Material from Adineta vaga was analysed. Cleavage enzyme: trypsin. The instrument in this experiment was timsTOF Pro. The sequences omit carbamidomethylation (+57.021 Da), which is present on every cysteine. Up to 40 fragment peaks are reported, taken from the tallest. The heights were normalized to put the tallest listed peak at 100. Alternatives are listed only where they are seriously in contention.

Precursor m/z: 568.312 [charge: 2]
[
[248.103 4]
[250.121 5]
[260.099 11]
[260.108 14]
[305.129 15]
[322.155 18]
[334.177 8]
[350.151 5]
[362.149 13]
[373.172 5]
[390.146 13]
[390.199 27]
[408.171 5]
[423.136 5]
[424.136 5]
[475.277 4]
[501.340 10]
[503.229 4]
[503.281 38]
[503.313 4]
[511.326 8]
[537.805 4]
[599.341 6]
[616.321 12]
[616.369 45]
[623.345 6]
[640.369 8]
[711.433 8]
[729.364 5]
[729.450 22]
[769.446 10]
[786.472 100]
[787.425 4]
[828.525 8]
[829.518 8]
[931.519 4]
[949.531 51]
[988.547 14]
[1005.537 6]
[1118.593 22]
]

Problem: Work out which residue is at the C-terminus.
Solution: K = lysine.

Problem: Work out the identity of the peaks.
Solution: y3+ at 390.20 | y4+ at 503.28 | y5+ at 616.37 | y6+ at 729.45 | y7+ at 786.47 | y8+ at 949.53 | y8++ at 475.28 | b2+ at 350.15 | y3-NH3+ at 373.17 | y5-NH3+ at 599.34 | y6-H2O+ at 711.43 | y7-NH3+ at 769.45 | y8-H2O+ at 931.52 | a2+ at 322.16 | internal YGI at 334.18

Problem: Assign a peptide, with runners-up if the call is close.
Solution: WYGILLNEK
Est. probability: 99%